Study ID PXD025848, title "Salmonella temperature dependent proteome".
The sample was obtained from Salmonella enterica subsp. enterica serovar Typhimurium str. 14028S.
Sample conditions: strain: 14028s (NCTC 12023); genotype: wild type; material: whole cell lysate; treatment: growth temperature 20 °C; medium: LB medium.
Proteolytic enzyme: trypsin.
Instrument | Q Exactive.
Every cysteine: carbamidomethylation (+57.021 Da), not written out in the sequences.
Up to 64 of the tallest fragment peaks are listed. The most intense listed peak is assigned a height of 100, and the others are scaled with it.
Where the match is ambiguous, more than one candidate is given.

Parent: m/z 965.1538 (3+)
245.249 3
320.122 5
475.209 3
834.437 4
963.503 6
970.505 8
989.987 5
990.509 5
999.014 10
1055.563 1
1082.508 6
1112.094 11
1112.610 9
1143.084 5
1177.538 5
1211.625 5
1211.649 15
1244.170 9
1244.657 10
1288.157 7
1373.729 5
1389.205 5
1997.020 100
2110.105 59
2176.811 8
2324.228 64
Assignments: {"1211.649": "y11", "970.505": "y17^2", "1997.020": "y18", "999.014": "y18^2", "2110.105": "y19", "1055.563": "y19^2", "1112.094": "y20^2", "2324.228": "y21", "1244.170": "y22^2", "320.122": "b3", "990.509": "y18-17^2"}
Candidate sequences:
1) FGDSYTLIGSWLINDQPAGIGIREDR (confidence 90%)
Chemical formula: C129H197N35O41 | Monoisotopic mass: 2892.4406 Da | Error: -0.4 ppm | Intensity explained: 78% | Cleavages seen: 8 of 25 | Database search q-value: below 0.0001 | Order not fixed by the main ion series: F1-D3, S10-D15, Q16-R26